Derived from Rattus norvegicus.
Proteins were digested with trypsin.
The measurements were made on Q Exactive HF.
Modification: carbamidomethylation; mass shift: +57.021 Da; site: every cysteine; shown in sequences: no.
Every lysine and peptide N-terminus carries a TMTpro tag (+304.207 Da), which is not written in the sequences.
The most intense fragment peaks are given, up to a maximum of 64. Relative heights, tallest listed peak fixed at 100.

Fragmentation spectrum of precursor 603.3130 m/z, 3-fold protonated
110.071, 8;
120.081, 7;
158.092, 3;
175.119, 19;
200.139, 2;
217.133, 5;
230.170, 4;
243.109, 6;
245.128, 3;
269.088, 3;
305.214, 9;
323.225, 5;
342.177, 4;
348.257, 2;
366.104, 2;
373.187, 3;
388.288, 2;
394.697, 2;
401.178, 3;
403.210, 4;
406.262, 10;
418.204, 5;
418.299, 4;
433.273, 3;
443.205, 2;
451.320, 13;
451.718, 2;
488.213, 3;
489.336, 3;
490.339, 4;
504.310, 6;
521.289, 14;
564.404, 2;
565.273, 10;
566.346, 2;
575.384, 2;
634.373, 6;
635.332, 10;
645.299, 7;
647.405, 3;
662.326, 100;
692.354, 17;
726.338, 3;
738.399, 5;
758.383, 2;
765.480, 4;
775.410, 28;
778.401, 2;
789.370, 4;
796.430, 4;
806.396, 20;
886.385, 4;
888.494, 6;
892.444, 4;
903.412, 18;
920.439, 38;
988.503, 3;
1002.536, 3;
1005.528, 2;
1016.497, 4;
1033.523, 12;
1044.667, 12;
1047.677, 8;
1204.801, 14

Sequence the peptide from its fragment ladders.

Charge 3+ and m/z 603.3130 put the neutral mass of the precursor at 1806.917 Da.

Beginning at water plus a proton (19.018), read the y ions from the C-terminus:
y1 175.119: +156.101 = R
y3 418.204: +243.085 = a gap consistent with D + Q, or E + N, or G + W
y4 565.273: +147.069 = F
y5 662.326: +97.053 = P
y6 775.410: +113.084 = L/I
y7 888.494: +113.084 = L/I
y8 1002.536: +114.042 = N
From the final y ion to the full peptide (MH+): 805.39 = a gap, left open

b series, reading in from the N-terminus, initial value a proton (1.007):
b1 406.262: +405.255 = T with the terminal +304.21
b2 521.289: +115.027 = D
b3 635.332: +114.043 = N
b4 692.354: +57.022 = G
b5 806.396: +114.042 = N
b6 920.439: +114.043 = N
b7 1033.523: +113.084 = L/I

Together the steps give TDNGNNLLPF<gap 243.085>R, with each open stretch written as its mass. Each L may be isoleucine.

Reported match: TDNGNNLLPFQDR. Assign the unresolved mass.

QD accounts for the 243.085 gap (calc. 243.086).
Whole peptide: calculated 1806.919 Da, measured 1806.917.

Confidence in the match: 99%
Identified fragments: imm(F) at 120.081, y1-NH3 at 158.092, y1 at 175.119, int PF-CO at 217.133, int PF at 245.128, intact tag at 305.214, int NNL at 342.177, int PFQ at 373.187, y3-NH3 at 401.178, b1 at 406.262, y3 at 418.204, int PFQD at 488.213, b2 at 521.289, y4 at 565.273, b3 at 635.332, y5-NH3 at 645.299, y5 at 662.326, b4 at 692.354, y6-NH3 at 758.383, y6 at 775.410, a5 at 778.401, b5-NH3 at 789.370, b5 at 806.396, y7 at 888.494, a6 at 892.444, b6-NH3 at 903.412, b6 at 920.439, y8 at 1002.536, a7 at 1005.528, b7-NH3 at 1016.497, b7 at 1033.523